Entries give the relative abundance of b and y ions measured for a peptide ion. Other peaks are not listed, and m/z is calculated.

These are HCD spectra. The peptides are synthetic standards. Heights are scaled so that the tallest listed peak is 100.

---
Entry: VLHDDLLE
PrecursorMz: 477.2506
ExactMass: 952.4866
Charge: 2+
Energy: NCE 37
moz: [806.441, 693.357, 580.273, 465.246, 350.219, 290.640, 261.145, 213.160, 148.060]
relInt: [2, 49, 100, 11, 24, 6, 11, 2, 96]
label: ["b7", "b6", "b5", "b4", "b3", "b5++", "y2", "b2", "y1"]

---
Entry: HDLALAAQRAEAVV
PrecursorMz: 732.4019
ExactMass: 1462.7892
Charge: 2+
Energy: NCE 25
moz: [1326.738, 1247.649, 1211.711, 1176.612, 1098.627, 1047.569, 1027.589, 914.505, 843.468, 820.431, 772.431, 692.373, 673.862, 644.373, 624.328, 621.336, 588.810, 550.298, 524.288, 437.214, 366.177, 253.093, 217.155]
relInt: [10, 3, 18, 3, 16, 2, 15, 23, 14, 3, 5, 4, 100, 4, 66, 11, 22, 15, 2, 16, 14, 28, 3]
label: ["y13", "b12", "y12", "b11", "y11", "b10", "y10", "y9", "y8", "b8", "y7", "b7", "b13++", "y6", "b12++", "b6", "b11++", "b5", "b10++", "b4", "b3", "b2", "y2"]

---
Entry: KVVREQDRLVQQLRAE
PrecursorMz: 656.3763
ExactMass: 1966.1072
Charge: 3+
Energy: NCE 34
moz: [956.552, 855.468, 843.468, 796.965, 744.400, 742.894, 740.423, 678.373, 676.394, 616.341, 612.383, 556.830, 506.288, 148.060]
relInt: [17, 50, 33, 17, 50, 33, 33, 17, 17, 17, 17, 100, 33, 17]
label: ["y8", "b7", "y7", "b13++", "y6", "y12++", "b12++", "y11++", "b11++", "y5", "b5", "y9++", "b8++", "y1"]

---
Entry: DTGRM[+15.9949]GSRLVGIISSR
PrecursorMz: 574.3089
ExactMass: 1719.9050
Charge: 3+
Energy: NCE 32
moz: [844.525, 773.904, 731.441, 730.388, 686.872, 646.361, 632.373, 630.330, 572.844, 500.817, 495.743, 462.267, 439.201, 430.204, 349.183, 262.151, 217.082, 175.119]
relInt: [25, 15, 30, 15, 25, 20, 100, 20, 45, 5, 5, 40, 25, 10, 20, 5, 20, 75]
label: ["y8", "b15++", "y7", "b14++", "b13++", "y12++", "y6", "b12++", "y11++", "y9++", "b9++", "y4", "b8++", "b4", "y3", "y2", "b2", "y1"]

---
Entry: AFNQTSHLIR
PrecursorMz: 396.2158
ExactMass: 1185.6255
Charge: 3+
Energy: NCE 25
moz: [854.484, 726.426, 625.378, 558.301, 538.346, 484.767, 427.746, 401.287, 363.716, 313.193, 288.203, 269.677, 219.113, 175.119]
relInt: [4, 37, 20, 26, 10, 100, 11, 10, 9, 3, 7, 5, 17, 8]
label: ["y7", "y6", "y5", "y9++", "y4", "y8++", "y7++", "y3", "y6++", "y5++", "y2", "y4++", "b2", "y1"]

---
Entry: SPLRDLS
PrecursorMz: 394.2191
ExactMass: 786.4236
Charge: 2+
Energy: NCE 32
moz: [700.399, 682.388, 603.346, 569.304, 490.262, 454.277, 350.703, 341.698, 298.176, 285.156, 219.134, 185.092, 106.050]
relInt: [34, 6, 100, 33, 24, 3, 50, 9, 7, 9, 2, 12, 24]
label: ["y6", "b6", "y5", "b5", "y4", "b4", "y6++", "b6++", "b3", "b5++", "y2", "b2", "y1"]

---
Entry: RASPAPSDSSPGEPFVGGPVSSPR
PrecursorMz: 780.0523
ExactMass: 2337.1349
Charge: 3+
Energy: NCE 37
moz: [1483.681, 1382.706, 1285.654, 1239.560, 1228.632, 1110.517, 1099.589, 1002.537, 956.443, 928.445, 869.411, 855.468, 782.379, 756.400, 699.378, 691.857, 668.810, 667.352, 642.357, 550.298, 545.304, 483.267, 446.236, 359.204, 321.682, 315.178, 272.172, 228.146, 175.119]
relInt: [2, 6, 4, 38, 2, 8, 62, 18, 38, 28, 9, 45, 38, 100, 21, 2, 3, 4, 16, 7, 3, 35, 10, 5, 3, 4, 9, 2, 4]
label: ["b15", "y14", "y13", "b13", "y12", "b12", "y11", "y10", "b10", "y19++", "b9", "y9", "b8", "y8", "y7", "y14++", "b14++", "b7", "y6", "y11++", "y5", "b5", "y4", "y3", "y6++", "b3", "y2", "b2", "y1"]

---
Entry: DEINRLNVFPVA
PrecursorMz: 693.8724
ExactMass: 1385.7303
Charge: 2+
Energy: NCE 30
moz: [1101.569, 1029.584, 954.500, 855.432, 741.389, 628.305, 599.814, 551.288, 477.754, 433.245, 428.220, 286.176, 245.077, 189.123]
relInt: [100, 3, 48, 15, 3, 4, 6, 5, 15, 21, 7, 89, 5, 6]
label: ["b9", "y9", "b8", "b7", "b6", "b5", "b10++", "b9++", "b8++", "y4", "b7++", "y3", "b2", "y2"]

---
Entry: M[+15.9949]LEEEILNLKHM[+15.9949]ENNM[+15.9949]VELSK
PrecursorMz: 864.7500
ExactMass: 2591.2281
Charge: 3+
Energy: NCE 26
moz: [1363.598, 1166.562, 1102.040, 1037.519, 972.998, 950.461, 916.456, 874.423, 859.914, 802.892, 761.339, 757.373, 746.350, 682.303, 648.255, 575.340, 519.212, 476.271, 390.169, 347.229, 261.127, 234.145, 147.113]
relInt: [12, 29, 29, 18, 29, 6, 41, 6, 12, 12, 18, 6, 18, 18, 24, 12, 24, 12, 71, 18, 100, 24, 12]
label: ["y11", "y19++", "y18++", "y17++", "y16++", "y8", "y15++", "b7", "y14++", "y13++", "b6", "b12++", "y12++", "y11++", "b5", "y5", "b4", "y4", "b3", "y3", "b2", "y2", "y1"]